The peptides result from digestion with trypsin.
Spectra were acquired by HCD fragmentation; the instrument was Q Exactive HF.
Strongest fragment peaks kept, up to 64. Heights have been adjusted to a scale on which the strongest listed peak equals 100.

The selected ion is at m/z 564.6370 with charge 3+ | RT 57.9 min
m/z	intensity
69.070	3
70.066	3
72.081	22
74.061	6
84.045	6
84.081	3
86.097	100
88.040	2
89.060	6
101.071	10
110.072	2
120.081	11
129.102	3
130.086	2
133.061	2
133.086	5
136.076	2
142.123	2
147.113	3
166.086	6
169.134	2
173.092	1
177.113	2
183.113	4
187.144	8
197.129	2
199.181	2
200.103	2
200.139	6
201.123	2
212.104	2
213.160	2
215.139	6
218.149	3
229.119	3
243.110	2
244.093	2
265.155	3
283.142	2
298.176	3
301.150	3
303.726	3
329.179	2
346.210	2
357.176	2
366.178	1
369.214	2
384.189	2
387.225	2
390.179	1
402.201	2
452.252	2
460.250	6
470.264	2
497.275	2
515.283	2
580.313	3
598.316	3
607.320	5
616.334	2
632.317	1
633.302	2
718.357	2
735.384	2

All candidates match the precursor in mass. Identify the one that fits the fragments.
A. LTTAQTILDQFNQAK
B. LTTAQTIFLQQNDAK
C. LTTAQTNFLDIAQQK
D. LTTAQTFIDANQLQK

The answer is A, LTTAQTILDQFNQAK. A count of matched b and y ions gives 11 for A, 7 for B, 6 for C and 6 for D.

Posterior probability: 0.99
What each peak is: 74.061 (y1++), 84.045 (Imm-Q-NH3), 84.081 (Imm-K-NH3), 86.097 (Imm-L/I), 88.040 (Imm-D), 101.071 (Imm-Q), 120.081 (Imm-F), 129.102 (y1-H2O), 130.086 (y1-NH3), 147.113 (y1), 173.092 (internal TA), 187.144 (a2), 197.129 (b2-H2O), 200.103 (internal AQ), 200.139 (y2-H2O), 201.123 (y2-NH3), 215.139 (b2), 218.149 (y2), 229.119 (internal LD), 243.110 (internal NQ), 244.093 (internal DQ), 283.142 (internal TAQ-H2O), 298.176 (b3-H2O), 301.150 (internal TAQ), 329.179 (y3-NH3), 346.210 (y3), 357.176 (internal LDQ), 369.214 (b4-H2O), 387.225 (b4), 390.179 (internal QFN), 402.201 (internal TTAQ), 460.250 (y4), 470.264 (internal ILDQ), 497.275 (b5-H2O), 515.283 (b5), 580.313 (y10-H2O++), 598.316 (b6-H2O), 607.320 (y5), 616.334 (b6), 718.357 (y6-NH3), 735.384 (y6)